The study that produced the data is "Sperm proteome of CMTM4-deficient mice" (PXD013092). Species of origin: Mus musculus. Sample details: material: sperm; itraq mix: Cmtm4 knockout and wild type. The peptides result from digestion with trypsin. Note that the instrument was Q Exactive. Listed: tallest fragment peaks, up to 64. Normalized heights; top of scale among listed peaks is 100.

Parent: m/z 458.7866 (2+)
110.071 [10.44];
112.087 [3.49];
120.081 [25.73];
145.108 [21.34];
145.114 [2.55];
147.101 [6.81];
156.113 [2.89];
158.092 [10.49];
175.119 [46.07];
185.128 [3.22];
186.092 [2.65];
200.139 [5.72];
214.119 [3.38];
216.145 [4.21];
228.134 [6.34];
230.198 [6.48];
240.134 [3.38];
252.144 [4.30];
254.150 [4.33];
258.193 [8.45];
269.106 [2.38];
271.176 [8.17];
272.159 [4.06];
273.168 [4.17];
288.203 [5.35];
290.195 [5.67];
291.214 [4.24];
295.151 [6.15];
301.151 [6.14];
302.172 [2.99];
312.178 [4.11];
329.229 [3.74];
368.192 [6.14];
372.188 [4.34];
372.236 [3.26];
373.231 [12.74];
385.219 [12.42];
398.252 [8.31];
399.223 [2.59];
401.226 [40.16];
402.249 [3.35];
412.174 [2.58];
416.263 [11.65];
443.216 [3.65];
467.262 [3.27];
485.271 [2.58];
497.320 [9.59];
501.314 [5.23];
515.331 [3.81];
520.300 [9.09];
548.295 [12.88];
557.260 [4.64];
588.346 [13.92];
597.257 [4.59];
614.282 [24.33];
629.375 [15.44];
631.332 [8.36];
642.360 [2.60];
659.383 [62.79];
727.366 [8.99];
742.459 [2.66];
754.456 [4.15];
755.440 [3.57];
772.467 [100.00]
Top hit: (itraq4)-LASVNLR (high, 99%)
Modified residues: an iTRAQ 4-plex tag on the N-terminus
Chemical formula: C37[13C]3H73N12[15N]O11
Backbone bonds with an ion: 6 of 6
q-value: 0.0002
From protein: Tektin-4 (Tekt4, Q149S1)
Position in protein: 273-279
Organism: Mus musculus
Observed mass: 915.559 Da
Order taken from the database: none
Assigned peaks: 112.087 is R-NH3 immonium, 145.108 is whole tag, 158.092 is y1-NH3+, 175.119 is y1+, 230.198 is a1+, 258.193 is b1+, 271.176 is y2-NH3+, 288.203 is y2+, 301.151 is int SVN, 329.229 is b2+, 372.188 is int ASVN, 385.219 is y3-NH3+, 398.252 is b3-H2O+, 402.249 is y3+, 416.263 is b3+, 497.320 is b4-H2O+, 501.314 is y4+, 515.331 is b4+, 588.346 is y5+, 629.375 is b5+, 642.360 is y6-NH3+, 659.383 is y6+, 742.459 is b6+